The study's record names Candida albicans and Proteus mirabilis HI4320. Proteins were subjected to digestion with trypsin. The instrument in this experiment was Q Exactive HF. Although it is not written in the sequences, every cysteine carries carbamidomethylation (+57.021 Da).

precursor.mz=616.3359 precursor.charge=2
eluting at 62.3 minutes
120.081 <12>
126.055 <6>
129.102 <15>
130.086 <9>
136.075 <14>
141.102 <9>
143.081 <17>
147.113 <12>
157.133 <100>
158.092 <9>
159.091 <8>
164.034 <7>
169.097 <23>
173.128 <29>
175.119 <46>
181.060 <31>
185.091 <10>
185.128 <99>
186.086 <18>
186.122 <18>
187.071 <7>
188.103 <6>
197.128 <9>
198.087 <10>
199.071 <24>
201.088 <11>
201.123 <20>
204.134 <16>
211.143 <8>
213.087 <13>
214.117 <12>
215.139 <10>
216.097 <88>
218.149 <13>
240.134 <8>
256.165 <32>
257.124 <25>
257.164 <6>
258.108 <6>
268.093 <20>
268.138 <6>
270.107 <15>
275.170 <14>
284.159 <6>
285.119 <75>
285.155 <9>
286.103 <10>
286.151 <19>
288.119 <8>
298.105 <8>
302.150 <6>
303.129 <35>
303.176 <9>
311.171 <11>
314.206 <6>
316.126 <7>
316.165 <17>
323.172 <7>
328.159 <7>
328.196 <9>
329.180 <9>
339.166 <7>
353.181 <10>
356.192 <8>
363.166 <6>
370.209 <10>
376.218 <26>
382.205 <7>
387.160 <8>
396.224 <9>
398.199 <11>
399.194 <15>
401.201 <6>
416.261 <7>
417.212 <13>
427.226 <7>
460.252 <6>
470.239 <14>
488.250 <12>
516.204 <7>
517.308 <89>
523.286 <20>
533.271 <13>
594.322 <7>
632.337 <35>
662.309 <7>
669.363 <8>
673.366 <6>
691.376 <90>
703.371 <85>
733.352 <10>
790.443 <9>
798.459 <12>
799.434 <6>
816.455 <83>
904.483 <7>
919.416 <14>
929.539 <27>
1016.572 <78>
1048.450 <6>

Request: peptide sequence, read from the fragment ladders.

The neutral mass calculated from the precursor m/z 616.3359 and charge 2+ is 1230.657 Da.

From the C-terminus, the y series, with water plus one proton (19.018) as its origin:
y1 175.119: +156.101 = R
y2 303.176: +128.057 = Q
y3 416.261: +113.085 = L/I
y4 517.308: +101.047 = T
y5 632.337: +115.029 = D
y6 703.371: +71.034 = A
y7 816.455: +113.084 = L/I
y8 929.539: +113.084 = L/I
y9 1016.572: +87.033 = S
MH+ minus the last y ion: 215.09 = a gap, perhaps N + T, or Q + S

With a proton (1.007) as the starting point, the b ladder from the N-terminus reads:
b2 216.097: +215.090 = a gap, perhaps N + T, or Q + S
b3 303.129: +87.032 = S

The steps fix {215.090}SLLADTLQR, where a mass stands for residues that they leave open. I and L are not distinguished.

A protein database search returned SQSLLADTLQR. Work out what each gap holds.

SQ accounts for the 215.090 gap (calc. 215.091).
Its calculated mass is 1230.657 Da, and the precursor gives 1230.657.

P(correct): 99%
Ions assigned: 158.09 y1-NH3, 173.13 internal-SL-CO, 175.12 y1, 187.07 internal-AD, 188.10 a2, 197.13 internal-TL-H2O, 198.09 b2-H2O, 199.07 b2-NH3, 201.12 internal-SL, 215.14 internal-TL, 216.10 b2, 270.11 internal-ADT-H2O, 285.12 b3-H2O, 286.10 b3-NH3, 286.15 y2-NH3, 288.12 internal-ADT, 303.13 b3, 303.18 y2, 311.17 internal-QSL-H2O, 314.21 internal-SLL, 329.18 internal-QSL, 398.20 b4-H2O, 401.20 internal-LADT, 416.26 y3, 517.31 y4, 632.34 y5, 703.37 y6, 799.43 y7-NH3, 816.46 y7, 929.54 y8, 1016.57 y9
Likely co-fragmented peptide: IAAANVPAFTAGK [z=2] - 147.11 y1, 185.13 b2, 204.13 y2, 256.17 b3, 275.17 y3, 376.22 y4, 523.29 y5, 594.32 y6, 691.38 y7, 790.44 y8, 904.48 y9